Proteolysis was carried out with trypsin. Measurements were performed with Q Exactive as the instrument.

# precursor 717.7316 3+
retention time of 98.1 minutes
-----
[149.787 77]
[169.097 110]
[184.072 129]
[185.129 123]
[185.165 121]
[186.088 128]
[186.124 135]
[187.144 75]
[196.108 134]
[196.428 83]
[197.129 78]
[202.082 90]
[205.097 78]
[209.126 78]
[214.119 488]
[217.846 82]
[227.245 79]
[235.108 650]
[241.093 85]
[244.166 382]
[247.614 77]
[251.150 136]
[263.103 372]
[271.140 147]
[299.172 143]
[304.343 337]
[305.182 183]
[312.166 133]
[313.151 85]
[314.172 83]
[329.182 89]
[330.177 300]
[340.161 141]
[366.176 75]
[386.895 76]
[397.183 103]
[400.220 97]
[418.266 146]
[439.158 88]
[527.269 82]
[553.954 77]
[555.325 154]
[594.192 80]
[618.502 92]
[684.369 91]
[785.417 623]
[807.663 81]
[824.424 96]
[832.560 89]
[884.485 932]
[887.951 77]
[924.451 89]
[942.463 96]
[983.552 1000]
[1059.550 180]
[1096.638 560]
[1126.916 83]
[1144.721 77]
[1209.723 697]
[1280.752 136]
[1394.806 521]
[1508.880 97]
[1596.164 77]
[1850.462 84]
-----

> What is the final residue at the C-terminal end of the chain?
Lysine, symbol K.

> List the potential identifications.
GGVGSGGATLNALLVVTEHLSAK - secure

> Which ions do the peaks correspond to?
y3 (305.182), y4 (418.266), y5 (555.325), y6 (684.369), y7 (785.417), y8 (884.485), y9 (983.552), y10 (1096.638), y11 (1209.723), y12 (1280.752), y13 (1394.806), b3 (214.119), b4 (271.140), b12 (942.463), b3-H2O (196.108), b5-H2O (340.161), b6-H2O (397.183), b12-H2O (924.451), a3 (186.124), int. GSG-H2O (184.072), int. AL (185.129), int. NA (186.088), int. GSG (202.082), int. HL (251.150), int. LNA (299.172), int. TLN (329.182), int. ATLN (400.220)

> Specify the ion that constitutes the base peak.
m/z 983.552, ion y9, the last 9 residues (VVTEHLSAK), charge 1+.